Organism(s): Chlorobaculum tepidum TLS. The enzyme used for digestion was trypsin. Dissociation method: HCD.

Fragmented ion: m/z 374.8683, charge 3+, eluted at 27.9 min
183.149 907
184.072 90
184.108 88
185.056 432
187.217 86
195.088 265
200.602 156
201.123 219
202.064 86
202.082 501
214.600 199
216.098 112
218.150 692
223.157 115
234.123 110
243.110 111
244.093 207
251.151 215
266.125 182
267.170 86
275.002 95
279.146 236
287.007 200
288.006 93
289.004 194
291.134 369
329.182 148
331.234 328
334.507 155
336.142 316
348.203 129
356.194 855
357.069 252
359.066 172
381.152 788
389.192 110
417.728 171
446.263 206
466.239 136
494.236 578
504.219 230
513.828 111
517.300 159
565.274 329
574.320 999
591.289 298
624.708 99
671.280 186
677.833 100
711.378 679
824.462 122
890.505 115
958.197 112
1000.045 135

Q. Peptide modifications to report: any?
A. The answer is no.

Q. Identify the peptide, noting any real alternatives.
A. SNPIHGADLAK
Estimated probability: 99%

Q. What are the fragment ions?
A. y2 (218.150); y3 (331.234); y4 (446.263); y5 (517.300); y6 (574.320); y7 (711.378); y7(2+) (356.194); y8 (824.462); b2 (202.082); y2-NH3 (201.123); b2-H2O (184.072); b2-NH3 (185.056); int GAD (244.093); int HGA (266.125); int PIH (348.203); int HGAD (381.152); int PIHGAD (591.289)

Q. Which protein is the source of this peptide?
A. Divinyl chlorophyllide a 8-vinyl-reductase, chloroplastic (CT0995, Q8KDQ0), residues 183 to 193.